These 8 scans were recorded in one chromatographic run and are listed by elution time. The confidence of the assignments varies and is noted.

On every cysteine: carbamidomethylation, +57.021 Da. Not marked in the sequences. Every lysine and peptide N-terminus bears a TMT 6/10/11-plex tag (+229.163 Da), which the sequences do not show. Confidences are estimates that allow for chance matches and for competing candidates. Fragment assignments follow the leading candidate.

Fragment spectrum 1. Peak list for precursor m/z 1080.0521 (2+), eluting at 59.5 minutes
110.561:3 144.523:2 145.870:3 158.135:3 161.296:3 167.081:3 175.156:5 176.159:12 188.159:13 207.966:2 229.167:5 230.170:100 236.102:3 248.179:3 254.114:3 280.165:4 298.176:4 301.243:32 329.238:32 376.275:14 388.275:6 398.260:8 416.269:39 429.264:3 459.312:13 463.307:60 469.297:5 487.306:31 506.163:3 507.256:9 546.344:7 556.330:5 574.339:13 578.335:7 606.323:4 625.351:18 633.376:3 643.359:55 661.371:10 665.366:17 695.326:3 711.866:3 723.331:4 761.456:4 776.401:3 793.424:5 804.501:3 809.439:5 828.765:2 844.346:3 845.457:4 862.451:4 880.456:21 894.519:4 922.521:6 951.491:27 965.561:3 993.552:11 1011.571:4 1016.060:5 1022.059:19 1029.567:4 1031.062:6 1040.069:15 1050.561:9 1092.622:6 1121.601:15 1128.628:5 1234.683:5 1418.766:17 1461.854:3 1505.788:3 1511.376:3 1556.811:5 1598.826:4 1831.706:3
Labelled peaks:
- y(1) +K, 376.275
- y(2) +S, 463.307
- y(3) +D, 578.335
- y(4) +S, 665.366
- y(5) +Q, 793.424
- y(6) +S, 880.456
- y(7) +A, 951.491
- y(8) +V, 1050.561
- y(9) +A, 1121.601
- y(10) +L, 1234.683
- y(12) +PS, 1418.766
- b(1) +V, 329.238
- b(2) +S, 416.269
- b(3) +A, 487.306
- b(4) +S, 574.339
- y(5)-NH3, 776.401
- y(6)-H2O, 862.451
- b(2)-H2O, 398.260
- b(3)-H2O, 469.297
- b(4)-H2O, 556.330
- b(5)-H3PO4, 643.359
- b(5)-H2O, 723.331
- b(9)-H3PO4, 1011.571
- b(15)-H3PO4, 1598.826
- a(1), 301.243
- a(2), 388.275
- a(3), 459.312
- a(4), 546.344
- prec-H3PO4²⁺, 1031.062
- internal-PSL-H2O, 280.165
- internal-PSL, 298.176
- cleaved tag, 230.170
What it could be:
1. VSASS[+79.9663]PSLAVASQSDSK (probable)
Formula: C82[13C]8H154N21[15N]2O35P | Intensity explained: 71%

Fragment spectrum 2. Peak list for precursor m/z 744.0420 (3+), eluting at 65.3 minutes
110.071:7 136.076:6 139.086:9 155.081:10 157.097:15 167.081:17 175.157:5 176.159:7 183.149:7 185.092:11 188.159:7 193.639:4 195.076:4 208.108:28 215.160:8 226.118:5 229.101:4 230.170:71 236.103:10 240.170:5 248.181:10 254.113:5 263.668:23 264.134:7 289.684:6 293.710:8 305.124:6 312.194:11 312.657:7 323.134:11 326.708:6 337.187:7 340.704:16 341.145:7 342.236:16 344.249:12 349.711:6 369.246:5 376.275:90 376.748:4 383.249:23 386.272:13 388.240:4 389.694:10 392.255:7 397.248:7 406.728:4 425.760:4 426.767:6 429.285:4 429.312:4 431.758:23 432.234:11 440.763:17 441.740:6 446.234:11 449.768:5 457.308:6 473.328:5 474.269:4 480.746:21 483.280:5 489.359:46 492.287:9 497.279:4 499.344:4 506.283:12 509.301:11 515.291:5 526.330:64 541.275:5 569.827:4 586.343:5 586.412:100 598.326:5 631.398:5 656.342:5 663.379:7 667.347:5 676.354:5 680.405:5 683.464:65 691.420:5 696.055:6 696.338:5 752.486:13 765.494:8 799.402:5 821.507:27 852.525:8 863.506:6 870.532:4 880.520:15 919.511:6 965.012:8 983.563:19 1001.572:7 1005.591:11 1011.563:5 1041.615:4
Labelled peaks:
- y(1) +K, 376.275
- y(2) +I, 489.359
- y(3) +P, 586.412
- y(3)²⁺, 293.710
- y(4) +P, 683.464
- y(4)²⁺, 342.236
- b(1) +R, 386.272
- b(1)²⁺, 193.639
- b(2) +A, 457.308
- b(3)²⁺ +S[+79.9663], 312.657
- b(5)²⁺ +PG, 389.694
- b(6)²⁺ +L, 446.234
- y(5)-H3PO4, 752.486
- y(5)-H3PO4²⁺, 376.748
- b(3)-H3PO4, 526.330
- b(3)-H3PO4²⁺, 263.668
- b(4)-H3PO4²⁺, 312.194
- b(5)-H3PO4, 680.405
- b(5)-H3PO4²⁺, 340.704
- b(6)-H3PO4²⁺, 397.248
- b(7)-H3PO4, 880.520
- b(7)-H3PO4²⁺, 440.763
- b(7)-H2O²⁺, 480.746
- b(8)-H3PO4, 1011.563
- b(8)-H3PO4²⁺, 506.283
- b(10)-H3PO4²⁺, 598.326
- a(2), 429.312
- internal-PG, 155.081
- internal-PS-CO, 157.097
- internal-PS-H2O, 167.081
- internal-PS, 185.092
- internal-MP, 229.101
- cleaved tag, 230.170
What it could be:
1. RAS[+79.9663]PGLSMPSSS[+79.9663]PPIK (probable)
Formula: C85[13C]8H160N22[15N]2O32P2S | Intensity explained: 59%

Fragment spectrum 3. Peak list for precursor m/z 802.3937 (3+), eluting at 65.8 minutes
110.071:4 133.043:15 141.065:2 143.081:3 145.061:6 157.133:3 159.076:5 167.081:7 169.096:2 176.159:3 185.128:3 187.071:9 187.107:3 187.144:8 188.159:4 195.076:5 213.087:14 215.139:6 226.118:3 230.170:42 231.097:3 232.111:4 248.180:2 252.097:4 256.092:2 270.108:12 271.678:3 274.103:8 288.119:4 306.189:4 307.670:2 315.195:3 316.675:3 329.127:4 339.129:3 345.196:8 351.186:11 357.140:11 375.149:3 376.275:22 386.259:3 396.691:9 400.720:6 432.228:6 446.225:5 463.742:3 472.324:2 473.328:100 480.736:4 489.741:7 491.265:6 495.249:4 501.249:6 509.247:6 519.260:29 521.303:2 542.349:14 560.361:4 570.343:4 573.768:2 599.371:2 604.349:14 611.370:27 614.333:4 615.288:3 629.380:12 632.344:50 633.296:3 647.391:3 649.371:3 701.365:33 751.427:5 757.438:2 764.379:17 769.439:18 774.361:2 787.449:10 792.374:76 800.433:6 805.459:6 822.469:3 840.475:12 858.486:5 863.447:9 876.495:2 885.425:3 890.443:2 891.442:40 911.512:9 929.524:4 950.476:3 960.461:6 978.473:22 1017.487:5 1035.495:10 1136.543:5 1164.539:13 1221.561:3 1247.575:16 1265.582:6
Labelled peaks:
- y(1) +K, 376.275
- y(2) +P, 473.328
- y(6), 885.425
- b(1) +D, 345.196
- b(2) +S, 432.228
- b(3) +S, 519.260
- b(4) +L, 632.344
- b(5) +C, 792.374
- b(6) +V, 891.442
- b(7) +S, 978.473
- b(8) +G, 1035.495
- b(9) +E, 1164.539
- b(10) +T, 1265.582
- y(3)-H3PO4, 542.349
- y(3)-H3PO4²⁺, 271.678
- y(4)-H3PO4, 629.380
- y(4)-H3PO4²⁺, 315.195
- y(6)-H3PO4, 787.449
- y(7)-H3PO4, 858.486
- y(8)-H3PO4, 929.524
- b(3)-H2O, 501.249
- b(4)-H2O, 614.333
- b(5)-H2O, 774.361
- b(7)-H2O, 960.461
- b(8)-H2O, 1017.487
- b(10)-H2O, 1247.575
- a(3), 491.265
- a(4), 604.349
- a(5), 764.379
- a(6), 863.447
- a(7), 950.476
- a(9), 1136.543
- internal-GT-H2O, 141.065
- internal-AA, 143.081
- internal-SG, 145.061
- internal-LA-CO, 157.133
- internal-GT, 159.076
- internal-VS-H2O, 169.096
- internal-LA, 185.128
- internal-GE, 187.071
- internal-VS, 187.107
- internal-TL-CO, 187.144
- internal-ET-H2O, 213.087
- internal-TL, 215.139
- internal-ET, 231.097
- internal-SGE-H2O, 256.092
- internal-GET-H2O, 270.108
- internal-SGE, 274.103
- internal-GET, 288.119
- internal-SGET, 375.149
- imm C(cam), 133.043
- cleaved tag, 230.170
What it could be:
1. DSSLCVSGETLAAGTSS[+79.9663]PK (probable)
2. DSSLCVSGETLAAGT[+79.9663]SSPK (unlikely)
3. DSSLCVSGETLAAGTS[+79.9663]SPK (unlikely)
These differ only in where the modification sits.
Formula: C91[13C]8H168N23[15N]2O39PS | Intensity explained: 71%

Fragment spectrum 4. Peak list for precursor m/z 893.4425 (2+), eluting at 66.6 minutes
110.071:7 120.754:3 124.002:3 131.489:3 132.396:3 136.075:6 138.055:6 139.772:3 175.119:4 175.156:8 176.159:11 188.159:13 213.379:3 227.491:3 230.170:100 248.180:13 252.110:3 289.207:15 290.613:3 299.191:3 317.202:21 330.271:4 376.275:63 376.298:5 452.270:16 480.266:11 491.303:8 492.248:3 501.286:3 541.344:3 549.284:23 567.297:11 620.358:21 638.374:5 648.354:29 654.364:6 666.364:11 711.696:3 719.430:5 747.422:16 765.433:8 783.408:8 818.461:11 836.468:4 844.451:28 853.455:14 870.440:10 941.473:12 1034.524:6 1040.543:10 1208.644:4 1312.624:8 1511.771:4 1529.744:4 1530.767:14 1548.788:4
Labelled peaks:
- y(1) +K, 376.275
- y(2) +D, 491.303
- y(3) +Y, 654.364
- y(4) +E, 783.408
- y(5) +S, 870.440
- y(6) +A, 941.473
- y(7) +V, 1040.543
- b(1) +S, 317.202
- b(2) +Y, 480.266
- y(9)-H3PO4, 1208.644
- b(3)-H3PO4, 549.284
- b(4)-H3PO4, 648.354
- b(5)-H3PO4, 747.422
- b(6)-H3PO4, 818.461
- b(8)-H3PO4, 1034.524
- b(10)-H3PO4, 1312.624
- a(1), 289.207
- a(2), 452.270
- prec-H3PO4²⁺, 844.451
- imm Y, 136.075
- cleaved tag, 230.170
What it could be:
1. SYS[+79.9663]VVASEYDK (confident)
Formula: C71[13C]8H123N14[15N]2O28P | Intensity explained: 65%

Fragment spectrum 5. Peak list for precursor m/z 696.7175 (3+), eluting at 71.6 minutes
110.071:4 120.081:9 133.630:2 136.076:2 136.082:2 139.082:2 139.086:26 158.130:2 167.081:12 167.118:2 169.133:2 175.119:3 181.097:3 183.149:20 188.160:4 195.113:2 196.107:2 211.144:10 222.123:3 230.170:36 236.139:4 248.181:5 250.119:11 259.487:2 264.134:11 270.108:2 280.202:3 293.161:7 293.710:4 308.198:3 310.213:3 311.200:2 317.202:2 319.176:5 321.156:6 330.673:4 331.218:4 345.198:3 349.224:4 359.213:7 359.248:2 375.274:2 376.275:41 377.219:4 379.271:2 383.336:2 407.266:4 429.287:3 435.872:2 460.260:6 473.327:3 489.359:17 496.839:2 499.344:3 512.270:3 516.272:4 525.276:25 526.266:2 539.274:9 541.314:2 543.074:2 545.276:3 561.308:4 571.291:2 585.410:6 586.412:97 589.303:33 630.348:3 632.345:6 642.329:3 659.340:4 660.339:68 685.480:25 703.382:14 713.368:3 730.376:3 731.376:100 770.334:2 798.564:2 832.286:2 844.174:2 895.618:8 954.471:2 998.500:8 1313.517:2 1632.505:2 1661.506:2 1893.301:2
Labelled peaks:
- y(1) +K, 376.275
- y(2) +L, 489.359
- y(3) +P, 586.412
- y(3)²⁺, 293.710
- y(4) +V, 685.480
- y(5) +I, 798.564
- y(6) +P, 895.618
- y(7)²⁺ +P, 496.839
- b(1) +E, 359.213
- b(2) +T, 460.260
- b(3) +E, 589.303
- b(4) +A, 660.339
- b(5) +A, 731.376
- y(1)-NH3, 359.248
- b(3)-H2O, 571.291
- b(4)-H2O, 642.329
- b(5)-H2O, 713.368
- b(8)-H3PO4, 998.500
- a(1), 331.218
- a(3), 561.308
- a(4), 632.345
- a(5), 703.382
- internal-PP-CO, 167.118
- internal-PI-CO, 183.149
- internal-PP, 195.113
- internal-PI, 211.144
- internal-PPI, 308.198
- internal-PIV, 310.213
- internal-PPIV, 407.266
- cleaved tag, 230.170
What it could be:
1. ETEAAPTS[+79.9663]PPIVPLK (likely)
2. ETEAAPT[+79.9663]SPPIVPLK (unlikely)
These differ only in where the modification sits.

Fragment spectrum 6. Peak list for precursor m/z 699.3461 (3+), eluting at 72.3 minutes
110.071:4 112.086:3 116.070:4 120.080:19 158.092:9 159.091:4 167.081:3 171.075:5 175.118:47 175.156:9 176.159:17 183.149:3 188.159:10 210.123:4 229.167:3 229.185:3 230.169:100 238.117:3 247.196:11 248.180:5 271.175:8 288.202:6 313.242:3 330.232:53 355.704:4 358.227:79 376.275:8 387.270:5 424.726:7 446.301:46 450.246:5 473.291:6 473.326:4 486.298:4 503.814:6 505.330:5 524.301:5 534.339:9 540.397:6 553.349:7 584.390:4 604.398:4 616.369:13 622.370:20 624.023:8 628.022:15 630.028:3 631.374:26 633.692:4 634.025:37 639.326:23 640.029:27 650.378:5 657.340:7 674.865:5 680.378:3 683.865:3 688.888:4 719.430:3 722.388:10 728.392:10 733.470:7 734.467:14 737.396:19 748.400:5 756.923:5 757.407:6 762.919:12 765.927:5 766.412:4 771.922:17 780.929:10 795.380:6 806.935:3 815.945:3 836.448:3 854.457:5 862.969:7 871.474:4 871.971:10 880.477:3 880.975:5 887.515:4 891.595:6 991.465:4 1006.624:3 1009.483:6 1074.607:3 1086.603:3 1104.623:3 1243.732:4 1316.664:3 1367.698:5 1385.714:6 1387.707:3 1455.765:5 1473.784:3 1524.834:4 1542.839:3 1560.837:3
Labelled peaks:
- y(1) +R, 175.118
- y(2) +L, 288.202
- y(3) +V, 387.270
- y(4) +F, 534.339
- y(5) +K, 891.595
- y(5)²⁺, 446.301
- y(6) +D, 1006.624
- y(6)²⁺, 503.814
- y(7)²⁺ +V, 553.349
- b(1) +Q, 358.227
- y(1)-NH3, 158.092
- y(2)-NH3, 271.175
- y(9)-H3PO4²⁺, 631.374
- y(10)-H3PO4²⁺, 688.888
- b(3)-H3PO4, 524.301
- b(4)-H3PO4, 639.326
- a(1), 330.232
- internal-KFV, 604.398
- internal-VDKF, 719.430
- imm R-NH3, 112.086
- imm F, 120.080
- cleaved tag, 230.169
What it could be:
1. QPS[+79.9663]DS[+79.9663]SVDKFVLR (possible)
2. QPS[+79.9663]DSS[+79.9663]VDKFVLR (possible)
These differ only in where the modification sits.

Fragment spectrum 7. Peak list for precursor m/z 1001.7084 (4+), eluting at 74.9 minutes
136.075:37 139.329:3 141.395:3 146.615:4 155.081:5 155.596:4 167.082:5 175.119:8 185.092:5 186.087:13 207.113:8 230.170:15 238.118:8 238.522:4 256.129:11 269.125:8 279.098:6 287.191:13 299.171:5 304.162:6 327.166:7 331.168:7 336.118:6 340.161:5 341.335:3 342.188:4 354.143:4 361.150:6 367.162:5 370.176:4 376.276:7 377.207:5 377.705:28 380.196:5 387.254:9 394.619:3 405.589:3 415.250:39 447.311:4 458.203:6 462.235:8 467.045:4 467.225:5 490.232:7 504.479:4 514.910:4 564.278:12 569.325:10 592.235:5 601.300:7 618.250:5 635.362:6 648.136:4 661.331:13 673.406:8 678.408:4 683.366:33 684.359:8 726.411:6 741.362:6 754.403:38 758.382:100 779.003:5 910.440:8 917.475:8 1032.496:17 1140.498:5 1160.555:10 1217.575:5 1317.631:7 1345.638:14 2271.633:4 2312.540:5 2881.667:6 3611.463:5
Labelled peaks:
- y(1) +R, 175.119
- y(2) +E, 304.162
- y(3) +Y, 467.225
- y(4) +P, 564.278
- y(5) +P, 661.331
- y(5)²⁺, 331.168
- y(6) +P, 758.382
- b(1) +G, 287.191
- b(2) +Q, 415.250
- b(4) +PG, 569.325
- b(5) +N, 683.366
- b(6) +A, 754.403
- b(7) +Y, 917.475
- b(8) +D, 1032.496
- b(10) +GA, 1160.555
- b(11) +G, 1217.575
- b(12) +Q, 1345.638
- y(6)-NH3, 741.362
- a(2), 387.254
- a(6), 726.411
- a(12), 1317.631
- internal-PG, 155.081
- internal-PS-H2O, 167.082
- internal-PS, 185.092
- internal-NA, 186.087
- internal-PSA-H2O, 238.118
- internal-PSA, 256.129
- internal-PGN, 269.125
- internal-YD, 279.098
- internal-GAVA, 299.171
- internal-PSAA, 327.166
- internal-YDG, 336.118
- internal-PGNA, 340.161
- internal-PSAAY, 490.232
- internal-PGNAYD, 618.250
- imm Y, 136.075
- cleaved tag, 230.170
What it could be:
1. GQPGNAYDGAGQPSAAYLSMSQGAVANANST[+79.9663]PPPYER (possible)
2. GQPGNAYDGAGQPSAAYLSMSQGAVANANS[+79.9663]TPPPYER (unlikely)
3. GQPGNAYDGAGQPSAAY[+79.9663]LSMSQGAVANANSTPPPYER (unlikely)
These differ only in where the modification sits.

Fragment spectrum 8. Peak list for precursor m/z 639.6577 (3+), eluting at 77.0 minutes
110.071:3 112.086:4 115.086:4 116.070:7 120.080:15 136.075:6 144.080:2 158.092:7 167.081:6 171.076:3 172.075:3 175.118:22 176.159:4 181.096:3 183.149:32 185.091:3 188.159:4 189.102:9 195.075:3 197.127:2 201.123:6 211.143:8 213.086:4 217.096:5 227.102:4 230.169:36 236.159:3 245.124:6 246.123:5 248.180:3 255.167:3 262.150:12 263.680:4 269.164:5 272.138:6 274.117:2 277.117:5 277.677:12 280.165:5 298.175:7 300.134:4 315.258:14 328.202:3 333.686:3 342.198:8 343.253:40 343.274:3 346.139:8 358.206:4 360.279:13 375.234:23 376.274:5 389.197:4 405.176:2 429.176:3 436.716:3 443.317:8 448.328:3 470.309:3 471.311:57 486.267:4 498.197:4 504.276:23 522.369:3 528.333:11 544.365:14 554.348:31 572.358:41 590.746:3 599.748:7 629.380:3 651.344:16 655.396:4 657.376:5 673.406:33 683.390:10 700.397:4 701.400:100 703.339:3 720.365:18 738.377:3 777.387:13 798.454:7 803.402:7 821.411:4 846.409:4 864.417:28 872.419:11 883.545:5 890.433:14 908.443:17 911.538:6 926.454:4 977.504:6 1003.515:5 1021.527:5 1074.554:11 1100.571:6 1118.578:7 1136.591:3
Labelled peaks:
- y(1) +R, 175.118
- y(2) +S, 262.150
- y(3) +I, 375.234
- y(4) +E, 504.276
- y(5) +F, 651.344
- y(6) +S, 738.377
- b(1) +L, 343.253
- b(2) +Q, 471.311
- b(3) +T, 572.358
- b(4) +E, 701.400
- b(5) +P, 798.454
- b(6) +L, 911.538
- y(1)-NH3, 158.092
- y(2)-NH3, 245.124
- y(3)-NH3, 358.206
- y(4)-H2O, 486.267
- y(6)-H2O, 720.365
- y(7)-H3PO4, 821.411
- y(8)-H3PO4, 908.443
- y(9)-H3PO4, 1021.527
- y(10)-H3PO4, 1118.578
- b(3)-H2O, 554.348
- b(4)-H2O, 683.390
- a(1), 315.258
- a(2), 443.317
- a(3), 544.365
- a(4), 673.406
- a(6), 883.545
- internal-PL-CO, 183.149
- internal-LS, 201.123
- internal-PL, 211.143
- internal-EP, 227.102
- internal-FE, 277.117
- internal-PLS-H2O, 280.165
- internal-PLS, 298.175
- imm R-NH3, 112.086
- imm F, 120.080
- cleaved tag, 230.169
What it could be:
1. LQTEPLST[+79.9663]SFEISR (possible)
2. LQTEPLSTS[+79.9663]FEISR (possible)
3. LQTEPLS[+79.9663]TSFEISR (unlikely)
These differ only in where the modification sits.

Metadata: The sample under study is from Homo sapiens. Sample conditions: material: biliary tract cancer cells; strain: KKU-100; time: 30 min; extract: Fe(III)-IMAC phosphopeptide enrichment. Cleavage enzyme: trypsin. Instrument | Q Exactive.